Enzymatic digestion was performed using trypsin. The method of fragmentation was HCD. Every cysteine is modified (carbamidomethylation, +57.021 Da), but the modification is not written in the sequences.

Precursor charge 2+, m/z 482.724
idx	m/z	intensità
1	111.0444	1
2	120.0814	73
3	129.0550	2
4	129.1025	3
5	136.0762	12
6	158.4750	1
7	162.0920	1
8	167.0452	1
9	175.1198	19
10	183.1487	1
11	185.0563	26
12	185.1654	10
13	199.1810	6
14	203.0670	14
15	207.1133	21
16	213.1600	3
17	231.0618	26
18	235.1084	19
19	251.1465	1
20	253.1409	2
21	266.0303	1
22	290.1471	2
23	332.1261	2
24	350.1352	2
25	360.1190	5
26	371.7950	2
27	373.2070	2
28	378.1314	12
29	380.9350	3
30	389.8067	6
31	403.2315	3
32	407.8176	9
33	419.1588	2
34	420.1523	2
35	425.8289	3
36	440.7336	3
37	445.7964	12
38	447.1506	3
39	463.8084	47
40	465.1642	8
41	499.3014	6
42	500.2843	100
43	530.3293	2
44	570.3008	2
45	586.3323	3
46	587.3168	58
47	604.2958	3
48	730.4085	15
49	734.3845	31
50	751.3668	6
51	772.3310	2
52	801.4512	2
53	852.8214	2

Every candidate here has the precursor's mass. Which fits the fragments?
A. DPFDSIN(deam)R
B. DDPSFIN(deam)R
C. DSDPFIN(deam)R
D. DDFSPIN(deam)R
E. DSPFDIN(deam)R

It's D: DDFSPIN(deam)R. Matched b and y fragment ions: 3 for A, 5 for B, 4 for C, 9 for D and 4 for E.

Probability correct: 0.99
Labelled peaks: 120.0814 [immonium F]; 175.1198 [y(1)]; 203.0670 [a(2)]; 207.1133 [internal-FS-CO]; 231.0618 [b(2)]; 235.1084 [internal-FS]; 290.1471 [y(2)]; 350.1352 [a(3)]; 360.1190 [b(3)-H2O]; 378.1314 [b(3)]; 403.2315 [y(3)]; 447.1506 [b(4)-H2O]; 465.1642 [b(4)]; 500.2843 [y(4)]; 587.3168 [y(5)]; 734.3845 [y(6)]